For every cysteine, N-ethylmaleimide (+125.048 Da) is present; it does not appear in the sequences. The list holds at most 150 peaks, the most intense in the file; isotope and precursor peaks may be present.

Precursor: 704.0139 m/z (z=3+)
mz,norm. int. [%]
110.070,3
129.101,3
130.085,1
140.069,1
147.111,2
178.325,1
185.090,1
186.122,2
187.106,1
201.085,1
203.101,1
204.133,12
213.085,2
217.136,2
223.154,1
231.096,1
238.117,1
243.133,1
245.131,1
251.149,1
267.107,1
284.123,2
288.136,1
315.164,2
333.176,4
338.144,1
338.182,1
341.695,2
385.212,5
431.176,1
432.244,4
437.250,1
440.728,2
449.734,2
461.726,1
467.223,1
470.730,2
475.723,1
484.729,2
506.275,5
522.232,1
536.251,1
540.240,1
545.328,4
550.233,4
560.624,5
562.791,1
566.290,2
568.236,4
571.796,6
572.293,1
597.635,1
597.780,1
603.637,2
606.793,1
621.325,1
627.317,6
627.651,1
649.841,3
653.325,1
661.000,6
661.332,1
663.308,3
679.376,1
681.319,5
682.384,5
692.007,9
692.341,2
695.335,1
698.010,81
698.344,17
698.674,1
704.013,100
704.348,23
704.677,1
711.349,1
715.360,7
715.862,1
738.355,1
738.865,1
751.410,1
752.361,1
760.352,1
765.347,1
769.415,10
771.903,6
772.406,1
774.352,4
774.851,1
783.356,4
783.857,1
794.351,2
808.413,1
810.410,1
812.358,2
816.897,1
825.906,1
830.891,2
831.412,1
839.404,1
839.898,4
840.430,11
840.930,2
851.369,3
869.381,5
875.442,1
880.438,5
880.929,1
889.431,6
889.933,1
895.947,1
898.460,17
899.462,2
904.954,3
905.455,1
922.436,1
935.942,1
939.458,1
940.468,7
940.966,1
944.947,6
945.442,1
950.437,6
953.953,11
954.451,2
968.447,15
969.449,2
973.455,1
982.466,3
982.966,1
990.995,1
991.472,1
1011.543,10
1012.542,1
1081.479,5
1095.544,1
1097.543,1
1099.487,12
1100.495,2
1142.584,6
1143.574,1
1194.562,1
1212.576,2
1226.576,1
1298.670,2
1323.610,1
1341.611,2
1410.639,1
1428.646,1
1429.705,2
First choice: ETAEHIMGVMIESHLVEGK
Reliability: 0.99
PTMs: none; Calculated mass: 2109.0235 Da; Share of listed intensity explained: 91%; Cleavages seen: 18 of 18; Order not shown by the fragments: none
Peaks accounted for:
147.11  y1
204.13  y2
333.18  y3
432.24  y4
545.33  y5
682.38  y6
341.70  y6^2
769.42  y7
385.21  y7^2
898.46  y8
449.73  y8^2
1011.54  y9
506.28  y9^2
1142.58  y10
571.80  y10^2
621.33  y11^2
1298.67  y12
649.84  y12^2
1429.71  y13
715.36  y13^2
771.90  y14^2
840.43  y15^2
904.95  y16^2
603.64  y16^3
940.47  y17^2
627.32  y17^3
991.00  y18^2
661.00  y18^3
231.10  b2
431.18  b4
568.24  b5
681.32  b6
812.36  b7
869.38  b8
968.45  b9
484.73  b9^2
1099.49  b10
1212.58  b11
606.79  b11^2
1341.61  b12
1428.65  b13
783.36  b14^2
839.90  b15^2
889.43  b16^2
953.95  b17^2
982.47  b18^2
129.10  y1-H2O
130.09  y1-NH3
186.12  y2-H2O
187.11  y2-NH3
315.16  y3-H2O
751.41  y7-H2O
440.73  y8-H2O^2
562.79  y10-H2O^2
895.95  y16-H2O^2
213.09  b2-H2O
284.12  b3-H2O
663.31  b6-H2O
794.35  b7-H2O
851.37  b8-H2O
950.44  b9-H2O
475.72  b9-H2O^2
1081.48  b10-H2O
1194.56  b11-H2O
597.78  b11-H2O^2
1323.61  b12-H2O
1410.64  b13-H2O
774.35  b14-H2O^2
830.89  b15-H2O^2
944.95  b17-H2O^2
973.46  b18-H2O^2
203.10  a2
540.24  a5
653.33  a6
698.01  parent-H2O^3
704.01  parent^3
201.09  int AE
217.14  int IM-CO
223.15  int HI-CO
243.13  int IE
245.13  int IM
251.15  int HI
267.11  int EH
288.14  int MGV
338.14  int AEH
338.18  int SHL
437.25  int SHLV
467.22  int IESH
110.07  immonium H
572.29  y10^2 13C
627.65  y17^3 13C
661.33  y18^3 13C
698.34  parent-H2O^3 13C
698.67  parent-H2O^3 13C2
704.35  parent^3 13C
704.68  parent^3 13C2
715.86  y13^2 13C
772.41  y14^2 13C
774.85  b14-H2O^2 13C
783.86  b14^2 13C
840.93  y15^2 13C
889.93  b16^2 13C
899.46  y8 13C
905.46  y16^2 13C
940.97  y17^2 13C
945.44  b17-H2O^2 13C
954.45  b17^2 13C
969.45  b9 13C
982.97  b18^2 13C
1012.54  y9 13C
1100.50  b10 13C

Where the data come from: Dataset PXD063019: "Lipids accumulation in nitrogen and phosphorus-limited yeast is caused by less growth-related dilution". The study's record names Yarrowia lipolytica and Rhodotorula toruloides. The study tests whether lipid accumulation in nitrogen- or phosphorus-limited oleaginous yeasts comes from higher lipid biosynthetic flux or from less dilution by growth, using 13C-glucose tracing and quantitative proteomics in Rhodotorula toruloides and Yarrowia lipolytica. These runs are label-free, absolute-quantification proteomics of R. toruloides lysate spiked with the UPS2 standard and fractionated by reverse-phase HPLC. Sample details: strain: IFO0880; material: cells; method: label-free data-dependent acquisition, Orbitrap Fusion Lumos. Enzymatic digestion was performed using trypsin. Fragment ions were generated by HCD.